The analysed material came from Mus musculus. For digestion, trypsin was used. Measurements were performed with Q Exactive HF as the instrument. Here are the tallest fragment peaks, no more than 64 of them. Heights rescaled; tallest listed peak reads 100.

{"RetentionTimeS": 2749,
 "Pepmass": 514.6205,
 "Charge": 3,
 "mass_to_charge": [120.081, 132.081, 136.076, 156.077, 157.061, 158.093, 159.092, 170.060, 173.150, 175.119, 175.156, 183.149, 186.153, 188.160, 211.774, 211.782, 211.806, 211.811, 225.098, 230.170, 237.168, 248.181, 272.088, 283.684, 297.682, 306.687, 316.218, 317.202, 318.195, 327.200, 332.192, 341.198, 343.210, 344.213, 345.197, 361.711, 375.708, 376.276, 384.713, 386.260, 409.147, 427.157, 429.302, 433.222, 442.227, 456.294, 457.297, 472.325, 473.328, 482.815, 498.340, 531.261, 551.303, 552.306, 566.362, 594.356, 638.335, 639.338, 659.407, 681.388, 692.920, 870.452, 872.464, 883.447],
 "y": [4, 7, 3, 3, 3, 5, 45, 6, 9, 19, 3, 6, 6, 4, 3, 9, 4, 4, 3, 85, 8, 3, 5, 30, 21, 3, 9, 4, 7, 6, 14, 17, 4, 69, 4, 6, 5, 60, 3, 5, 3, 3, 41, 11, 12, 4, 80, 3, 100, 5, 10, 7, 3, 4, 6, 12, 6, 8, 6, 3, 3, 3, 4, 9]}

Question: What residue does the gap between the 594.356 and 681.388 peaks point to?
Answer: A residue mass of 87.032, that of serine (S), matches the observed gap of 87.032.

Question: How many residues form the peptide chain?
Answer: Residues: 9.

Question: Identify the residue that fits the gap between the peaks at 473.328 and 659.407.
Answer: The gap comes to 186.079. The residue that fits is tryptophan (W), residue mass 186.079.

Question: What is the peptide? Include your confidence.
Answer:
1. (+229.16)-NIHSSDWPK(+229.16)	99%

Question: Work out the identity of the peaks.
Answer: 159.092 immonium W | 225.098 int(HS) | 230.170 whole tag | 237.168 y2++ | 297.682 b3++ | 316.218 a1 | 332.192 b4-H2O++ | 341.198 b4++ | 344.213 b1 | 375.708 b5-H2O++ | 376.276 y1 | 384.713 b5++ | 427.157 int(HSSD) | 429.302 a2 | 433.222 b6-H2O++ | 442.227 b6++ | 457.297 b2 | 473.328 y2 | 566.362 a3 | 594.356 b3 | 659.407 y3 | 681.388 b4 | 883.447 b6

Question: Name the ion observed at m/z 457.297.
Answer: The identity of the m/z 457.297 peak is b2: the first 2 residues (NI), charge 1+.

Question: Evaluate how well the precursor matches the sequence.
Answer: From the calculated m/z, 514.6207, an error of -0.5 ppm follows.

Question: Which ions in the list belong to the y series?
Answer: y1, y2 and y3.